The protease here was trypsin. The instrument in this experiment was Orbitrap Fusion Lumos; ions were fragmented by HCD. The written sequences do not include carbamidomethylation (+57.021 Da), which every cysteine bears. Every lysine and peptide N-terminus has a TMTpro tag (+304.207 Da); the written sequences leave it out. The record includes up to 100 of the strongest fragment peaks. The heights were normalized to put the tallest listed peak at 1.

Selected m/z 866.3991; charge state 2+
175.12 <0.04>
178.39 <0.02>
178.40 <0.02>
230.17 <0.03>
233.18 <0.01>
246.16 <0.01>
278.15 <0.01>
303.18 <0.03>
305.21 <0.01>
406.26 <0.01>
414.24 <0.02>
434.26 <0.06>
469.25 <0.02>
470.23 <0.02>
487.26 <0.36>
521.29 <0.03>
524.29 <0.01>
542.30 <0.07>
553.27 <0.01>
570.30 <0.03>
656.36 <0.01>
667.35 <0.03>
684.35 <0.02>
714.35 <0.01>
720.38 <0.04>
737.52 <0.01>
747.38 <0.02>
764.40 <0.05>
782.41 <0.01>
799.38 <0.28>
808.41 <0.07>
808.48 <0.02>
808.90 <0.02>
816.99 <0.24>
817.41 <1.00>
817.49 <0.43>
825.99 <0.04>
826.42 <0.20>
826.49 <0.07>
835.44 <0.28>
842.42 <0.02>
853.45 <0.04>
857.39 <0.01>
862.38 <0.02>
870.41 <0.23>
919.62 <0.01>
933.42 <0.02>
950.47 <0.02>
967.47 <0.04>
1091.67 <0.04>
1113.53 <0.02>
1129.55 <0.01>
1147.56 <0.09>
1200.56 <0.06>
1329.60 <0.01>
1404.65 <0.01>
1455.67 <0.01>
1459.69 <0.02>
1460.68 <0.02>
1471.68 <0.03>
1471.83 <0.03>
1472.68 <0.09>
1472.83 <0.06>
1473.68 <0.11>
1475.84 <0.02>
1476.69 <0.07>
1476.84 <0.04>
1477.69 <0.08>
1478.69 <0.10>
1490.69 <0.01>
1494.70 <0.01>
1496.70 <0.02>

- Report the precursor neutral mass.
  Applying (m/z − 1.00728) × 2 yields 1730.784 Da.

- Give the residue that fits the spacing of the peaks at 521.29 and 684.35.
  gap=163.06; residue=tyrosine (Y); residue mass=163.06

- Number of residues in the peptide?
  The peptide is 13 residues long.

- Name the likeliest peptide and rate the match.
  ESYDAPPT(ph)PSGAR
Estimated probability: 99%

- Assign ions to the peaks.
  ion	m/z
y1	175.12
y2	246.16
y3	303.18
y5	487.26
y8	862.38
y9	933.42
b1	434.26
b2	521.29
b3	684.35
b4	799.38
b5	870.41
b6	967.47
y5-H2O	469.25
y5-NH3	470.23
y6-H3PO4	570.30
y7-H3PO4	667.35
y8-H3PO4	764.40
y9-H3PO4	835.44
y10-H3PO4	950.47
y11-H3PO4	1113.53
y12-H3PO4	1200.56
b8-H3PO4	1147.56
b12-H3PO4	1459.69
a1	406.26
a3	656.36
a5	842.42
precursor-H3PO4++	817.41
precursor-H2O++	857.39
cleaved tag	305.21
b12-H3PO4 M+1	1460.68

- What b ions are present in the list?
  b1, b2, b3, b4, b5 and b6.

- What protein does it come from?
  ATPase WRNIP1 (WRNIP1, Q96S55), residues 109 to 121.